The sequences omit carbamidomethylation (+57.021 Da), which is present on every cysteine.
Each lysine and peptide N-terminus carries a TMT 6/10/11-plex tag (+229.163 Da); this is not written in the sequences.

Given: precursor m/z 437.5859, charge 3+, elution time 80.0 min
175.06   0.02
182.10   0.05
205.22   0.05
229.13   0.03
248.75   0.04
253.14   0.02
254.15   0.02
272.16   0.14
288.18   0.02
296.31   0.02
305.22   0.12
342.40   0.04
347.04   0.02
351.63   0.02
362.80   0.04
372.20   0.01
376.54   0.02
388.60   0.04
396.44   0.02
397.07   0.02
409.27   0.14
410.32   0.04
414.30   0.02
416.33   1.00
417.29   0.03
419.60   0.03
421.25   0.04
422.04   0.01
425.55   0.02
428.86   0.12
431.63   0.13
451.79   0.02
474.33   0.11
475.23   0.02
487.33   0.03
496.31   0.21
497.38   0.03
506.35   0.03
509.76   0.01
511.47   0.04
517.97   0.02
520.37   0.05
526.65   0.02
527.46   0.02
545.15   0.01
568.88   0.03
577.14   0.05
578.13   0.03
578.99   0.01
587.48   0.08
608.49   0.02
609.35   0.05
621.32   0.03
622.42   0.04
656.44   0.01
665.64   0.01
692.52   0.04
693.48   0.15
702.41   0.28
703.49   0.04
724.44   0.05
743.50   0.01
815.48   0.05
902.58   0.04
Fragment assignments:
272.16: y2
409.27: y3
496.31: y4
248.75: y4++
609.35: y5
305.22: y5++
724.44: y6
362.80: y6++
474.33: b2
587.48: b3
702.41: b4
815.48: b5
902.58: b6
520.37: b7++
568.88: b8++
431.63: parent-H2O+++
410.32: y3 isotope
475.23: b2 isotope
497.38: y4 isotope
703.49: b4 isotope
Match: PFLDLSHPR (confidence 0.99)
Mods: only the fixed ones
Molecular formula: C58[13C]4H96N15[15N]O15
Precursor error: +1.0 ppm
Intensity explained: 42%
From protein: ATP-binding cassette sub-family D member 3 (ABCD3, P28288)
Position in protein: 336-344
Observed mass: 1309.736 Da
Residues the ladder does not order: P1-F2

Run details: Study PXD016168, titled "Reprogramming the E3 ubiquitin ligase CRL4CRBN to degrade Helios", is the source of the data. The sample under study is from Homo sapiens. Sample conditions: run type: fraction series; strain: Jurkat; material: cells; health: T-cell acute lymphoblastic leukemia cell line; time: 4 hours; tmt channels: vehicle (DMSO) x3, ALV1 1 µM, ALV2 1 µM; fraction: 24. Protease for the digest: trypsin. Instrument = Orbitrap Fusion Lumos; fragmentation = CID. Low-resolution MS/MS; allow 0.5 m/z on fragment masses.